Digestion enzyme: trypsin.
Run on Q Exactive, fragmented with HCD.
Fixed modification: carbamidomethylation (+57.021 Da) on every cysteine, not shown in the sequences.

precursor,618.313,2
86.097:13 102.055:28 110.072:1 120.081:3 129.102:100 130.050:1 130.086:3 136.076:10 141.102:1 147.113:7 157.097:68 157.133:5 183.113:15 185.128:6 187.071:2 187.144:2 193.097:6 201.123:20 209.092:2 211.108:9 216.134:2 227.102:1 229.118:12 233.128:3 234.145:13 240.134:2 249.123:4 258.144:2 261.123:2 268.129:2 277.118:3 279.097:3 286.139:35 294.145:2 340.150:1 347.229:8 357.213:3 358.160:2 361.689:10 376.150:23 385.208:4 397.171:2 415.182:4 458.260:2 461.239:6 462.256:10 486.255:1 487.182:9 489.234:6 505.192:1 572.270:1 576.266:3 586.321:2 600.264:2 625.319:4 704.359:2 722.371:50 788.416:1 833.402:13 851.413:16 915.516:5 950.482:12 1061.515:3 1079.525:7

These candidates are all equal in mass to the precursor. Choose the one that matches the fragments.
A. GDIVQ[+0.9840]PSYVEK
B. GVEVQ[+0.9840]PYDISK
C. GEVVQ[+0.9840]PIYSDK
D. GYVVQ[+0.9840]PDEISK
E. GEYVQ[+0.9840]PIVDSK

(B)
b and y ions that find a matching peak: 8 for A, 13 for B, 9 for C, 3 for D and 3 for E.

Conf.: 99%
Ion assignments: 86.097 = immonium L/I, 102.055 = immonium E, 129.102 = a2, 130.086 = y1-NH3, 136.076 = immonium Y, 147.113 = y1, 157.097 = b2, 183.113 = int IS-H2O, 201.123 = int IS, 211.108 = int VE-H2O, 216.134 = y2-H2O, 227.102 = int Q[+0.9840]P, 229.118 = int VE, 233.128 = int PY-CO, 234.145 = y2, 258.144 = a3, 261.123 = int PY, 268.129 = b3-H2O, 279.097 = int YD, 286.139 = b3, 340.150 = int EVQ[+0.9840]-H2O, 347.229 = y3, 357.213 = a4, 358.160 = int EVQ[+0.9840], 361.689 = y6^2+, 376.150 = int PYD, 385.208 = b4, 462.256 = y4, 489.234 = int VQ[+0.9840]PY, 505.192 = int Q[+0.9840]PYD, 576.266 = int PYDIS, 625.319 = y5, 704.359 = y6-H2O, 722.371 = y6, 833.402 = y7-H2O, 851.413 = y7, 950.482 = y8, 1061.515 = y9-H2O, 1079.525 = y9